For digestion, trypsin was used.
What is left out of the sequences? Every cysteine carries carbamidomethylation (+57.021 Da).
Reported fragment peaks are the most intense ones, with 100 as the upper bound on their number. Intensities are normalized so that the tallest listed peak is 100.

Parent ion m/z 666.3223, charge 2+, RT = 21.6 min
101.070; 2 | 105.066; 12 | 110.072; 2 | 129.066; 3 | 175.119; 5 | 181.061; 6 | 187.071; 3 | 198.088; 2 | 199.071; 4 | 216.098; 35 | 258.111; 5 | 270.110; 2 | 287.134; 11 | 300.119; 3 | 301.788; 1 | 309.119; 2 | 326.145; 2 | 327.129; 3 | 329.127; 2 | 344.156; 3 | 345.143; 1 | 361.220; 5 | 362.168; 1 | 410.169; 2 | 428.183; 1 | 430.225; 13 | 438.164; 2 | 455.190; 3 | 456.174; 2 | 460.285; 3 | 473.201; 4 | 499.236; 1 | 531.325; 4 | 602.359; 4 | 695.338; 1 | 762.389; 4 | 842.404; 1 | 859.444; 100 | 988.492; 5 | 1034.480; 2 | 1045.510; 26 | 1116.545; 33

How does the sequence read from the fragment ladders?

The precursor at m/z 666.3223 with charge 2+ has a neutral mass of 1330.630 Da.

Reading the y ions from the C-terminus, with water plus a proton (19.018) as the start:
y1 175.119: +156.101 = R
y3 361.220: +186.101 = a gap that could be S + V
y4 460.285: +99.065 = V
y5 531.325: +71.040 = A
y6 602.359: +71.034 = A
y7 762.389: +160.030 = C(+57.02)
y8 859.444: +97.055 = P
y9 988.492: +129.048 = E
y10 1045.510: +57.018 = G
y11 1116.545: +71.035 = A
Spacing between the final y ion and MH+: 215.09 = a gap that could be N + T, or Q + S

We read the b series from the N-terminus, starting from a proton (1.007):
b2 216.098: +215.091 = a gap that could be N + T, or Q + S
b3 287.134: +71.036 = A
b4 344.156: +57.022 = G
b5 473.201: +129.045 = E

That gives {215.091}AGEPCAAV{186.101}R; these steps do not settle the rest.

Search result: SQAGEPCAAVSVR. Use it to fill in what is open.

Gap 215.091 -> SQ (215.091)
Gap 186.101 -> SV (186.100)
Its calculated mass is 1330.630 Da, and the precursor gives 1330.630.

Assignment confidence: 99%
Ions assigned: {"immonium Q": 101.070, "AG internal": 129.066, "y1": 175.119, "GE internal": 187.071, "b2-H2O": 198.088, "b2-NH3": 199.071, "b2": 216.098, "AGE internal": 258.111, "b3-NH3": 270.110, "b3": 287.134, "b4-H2O": 326.145, "b4-NH3": 327.129, "PCA internal": 329.127, "b4": 344.156, "y3": 361.220, "y8^2+": 430.225, "b5-H2O": 455.190, "b5-NH3": 456.174, "y4": 460.285, "b5": 473.201, "PCAAV internal": 499.236, "y5": 531.325, "y6": 602.359, "y7": 762.389, "y8": 859.444, "y9": 988.492, "y10": 1045.510, "y11": 1116.545}